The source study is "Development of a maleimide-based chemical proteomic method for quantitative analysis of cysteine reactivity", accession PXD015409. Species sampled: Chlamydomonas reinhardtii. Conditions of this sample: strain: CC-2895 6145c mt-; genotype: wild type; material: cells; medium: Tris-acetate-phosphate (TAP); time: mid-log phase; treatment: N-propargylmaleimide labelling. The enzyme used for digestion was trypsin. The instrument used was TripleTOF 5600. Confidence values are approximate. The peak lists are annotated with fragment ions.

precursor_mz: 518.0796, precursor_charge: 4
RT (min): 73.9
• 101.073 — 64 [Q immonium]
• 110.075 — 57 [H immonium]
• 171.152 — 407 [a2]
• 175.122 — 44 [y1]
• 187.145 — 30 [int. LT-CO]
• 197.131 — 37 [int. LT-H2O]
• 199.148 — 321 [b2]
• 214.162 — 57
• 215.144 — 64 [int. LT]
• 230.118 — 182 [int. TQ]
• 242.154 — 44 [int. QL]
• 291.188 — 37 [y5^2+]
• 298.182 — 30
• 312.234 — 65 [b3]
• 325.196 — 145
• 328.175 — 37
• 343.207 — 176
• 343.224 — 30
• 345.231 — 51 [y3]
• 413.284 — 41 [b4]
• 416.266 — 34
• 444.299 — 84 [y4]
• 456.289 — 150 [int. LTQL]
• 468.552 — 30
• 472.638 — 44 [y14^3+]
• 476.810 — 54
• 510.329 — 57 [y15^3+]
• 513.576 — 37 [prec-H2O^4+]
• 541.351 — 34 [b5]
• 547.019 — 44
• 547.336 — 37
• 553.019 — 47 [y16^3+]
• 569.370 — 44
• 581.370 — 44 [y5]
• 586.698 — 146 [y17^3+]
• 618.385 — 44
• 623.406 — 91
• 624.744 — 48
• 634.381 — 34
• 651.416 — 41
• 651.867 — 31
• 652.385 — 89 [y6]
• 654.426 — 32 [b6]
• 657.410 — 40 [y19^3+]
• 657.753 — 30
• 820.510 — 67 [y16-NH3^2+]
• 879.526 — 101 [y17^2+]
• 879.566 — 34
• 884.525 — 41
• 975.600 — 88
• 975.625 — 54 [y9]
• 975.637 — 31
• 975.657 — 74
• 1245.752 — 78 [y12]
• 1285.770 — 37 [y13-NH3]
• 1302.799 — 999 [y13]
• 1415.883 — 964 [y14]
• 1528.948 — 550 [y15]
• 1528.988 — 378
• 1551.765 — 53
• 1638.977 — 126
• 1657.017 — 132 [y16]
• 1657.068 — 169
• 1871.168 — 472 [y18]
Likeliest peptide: VVLTQLLGGGRPLLAHVVAR
Match confidence: confident
Not ruled out: none
PTMs: none; Calculated monoisotopic mass: 2068.2633 Da; Mass error: +12.5 ppm; Matched intensity: 74%; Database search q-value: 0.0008; Protein: Uncharacterized protein (CHLRE_11g477850v5, A0A2K3D8G2); Observed mass: 2068.289 Da; Residues the ladder does not order: G9-R11, P12-L14, V18-A19